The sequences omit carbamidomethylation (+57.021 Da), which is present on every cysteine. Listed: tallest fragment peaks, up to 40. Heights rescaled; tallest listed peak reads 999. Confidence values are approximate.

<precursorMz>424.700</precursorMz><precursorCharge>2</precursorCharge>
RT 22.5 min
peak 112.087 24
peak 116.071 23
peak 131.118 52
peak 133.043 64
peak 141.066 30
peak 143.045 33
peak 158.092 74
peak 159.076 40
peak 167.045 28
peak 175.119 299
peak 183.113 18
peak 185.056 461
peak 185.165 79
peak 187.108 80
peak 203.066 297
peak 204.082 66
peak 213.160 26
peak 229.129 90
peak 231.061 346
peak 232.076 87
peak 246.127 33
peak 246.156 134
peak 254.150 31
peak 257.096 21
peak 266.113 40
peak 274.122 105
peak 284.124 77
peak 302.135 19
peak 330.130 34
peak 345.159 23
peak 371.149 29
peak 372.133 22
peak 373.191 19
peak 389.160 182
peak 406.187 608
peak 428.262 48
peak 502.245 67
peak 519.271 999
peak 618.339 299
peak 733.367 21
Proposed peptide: DDVLCAR (almost certain, 99%)
Molecular formula: C33H57N11O13S
Matched intensity: 79%
Bond coverage: 6 of 6
Precursor neutral mass: 847.385 Da
Order not shown by the fragments: none
Identified fragments: 175.12 = y1, 246.16 = y2, 406.19 = y3, 519.27 = y4, 618.34 = y5, 733.37 = y6, 231.06 = b2, 330.13 = b3, 158.09 = y1-NH3, 229.13 = y2-NH3, 389.16 = y3-NH3, 502.25 = y4-NH3, 203.07 = a2, 302.14 = a3, 185.17 = int. VL-CO, 204.08 = int. CA-CO, 213.16 = int. VL, 232.08 = int. CA, 246.13 = int. LC-CO, 274.12 = int. LC, 345.16 = int. LCA, 373.19 = int. VLC, 112.09 = Imm-R-NH3, 133.04 = Imm-C(cam)

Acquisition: Sample details: run type: standard. Fragmentation used: HCD. Sample: chemically synthesised peptides.